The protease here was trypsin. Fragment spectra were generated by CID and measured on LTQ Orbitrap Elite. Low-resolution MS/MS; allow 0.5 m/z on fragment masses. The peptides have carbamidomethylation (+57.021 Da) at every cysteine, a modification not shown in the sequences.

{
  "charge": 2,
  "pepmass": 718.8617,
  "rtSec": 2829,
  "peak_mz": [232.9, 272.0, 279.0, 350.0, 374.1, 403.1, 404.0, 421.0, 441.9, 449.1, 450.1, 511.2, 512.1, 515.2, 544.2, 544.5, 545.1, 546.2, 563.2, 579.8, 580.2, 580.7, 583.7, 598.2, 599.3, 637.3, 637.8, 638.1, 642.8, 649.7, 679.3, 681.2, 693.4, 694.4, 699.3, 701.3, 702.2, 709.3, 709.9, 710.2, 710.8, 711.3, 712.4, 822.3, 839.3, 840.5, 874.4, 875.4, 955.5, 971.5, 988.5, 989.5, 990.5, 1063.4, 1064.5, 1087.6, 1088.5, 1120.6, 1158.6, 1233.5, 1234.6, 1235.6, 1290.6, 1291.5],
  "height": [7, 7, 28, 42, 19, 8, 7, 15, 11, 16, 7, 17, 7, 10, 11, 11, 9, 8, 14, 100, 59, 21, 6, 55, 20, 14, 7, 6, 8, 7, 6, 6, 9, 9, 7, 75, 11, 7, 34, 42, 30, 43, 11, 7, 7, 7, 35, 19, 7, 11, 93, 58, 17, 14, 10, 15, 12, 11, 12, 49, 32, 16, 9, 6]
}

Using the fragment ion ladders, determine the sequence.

The precursor's neutral mass is 1435.709 Da, given m/z 718.8617 and charge 2+.

y series, C-terminal end first, starting from the mass of water plus a proton (19.018):
y? 374.1: +355.1 = a gap, left open
y? 511.2: +137.1 = H
y? 598.2: +87.0 = S
y? 711.3: +113.1 = L/I
y? 874.4: +163.1 = Y
y? 988.5: +114.1 = N
y? 1087.6: +99.1 = V
y? 1158.6: +71.0 = A
Beyond the last y ion, up to the whole peptide (MH+): 278.1 = a gap that could be D + Y, or F + M, or M + M(+15.99)

Reading from the N-terminal end, the b series starts at a proton (1.007):
b2 279.0: +278.0 = a gap that could be D + Y, or F + M, or M + M(+15.99)
b3 350.0: +71.0 = A
b4 449.1: +99.1 = V
b5 563.2: +114.1 = N
b7 839.3: +276.1 = a gap that could be E + F, or E + M(+15.99), or L/I + Y
b9 1063.4: +224.1 = a gap that could be H + S
b10 1120.6: +57.2 = G
b11 1233.5: +112.9 = L/I
b12 1290.6: +57.1 = G
Last b -> MH+ - H2O (whole peptide): 128.1 = K/Q

What the steps support is [278.0 Da]AVNYLSHGLG(K/Q); they leave the rest open. Leu and Ile weigh the same, so both are written L.

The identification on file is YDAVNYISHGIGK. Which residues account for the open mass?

YD accounts for the 278.0 gap (calc. 278.090).
Whole peptide: calculated 1435.710 Da, measured 1435.709.

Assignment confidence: 0.99
Peaks accounted for:
b(2): 279.0
b(3): 350.0
y(4): 374.1
a(4): 421.0
b(4): 449.1
b(4) 13C: 450.1
y(5): 511.2
y(5) 13C: 512.1
y(10)²⁺: 544.5
b(5): 563.2
y(11)²⁺: 579.8
y(6): 598.2
y(6) 13C: 599.3
y(12)²⁺: 637.3
b(6)-NH3: 709.3
precursor-H2O²⁺: 709.9
y(7): 711.3
y(7) 13C: 712.4
b(7)-NH3: 822.3
b(7): 839.3
y(8): 874.4
y(8) 13C: 875.4
y(9)-NH3: 971.5
y(9): 988.5
y(9) 13C: 989.5
b(9): 1063.4
b(9) 13C: 1064.5
y(10): 1087.6
y(10) 13C: 1088.5
b(10): 1120.6
y(11): 1158.6
b(11): 1233.5
b(11) 13C: 1234.6
b(12): 1290.6
b(12) 13C: 1291.5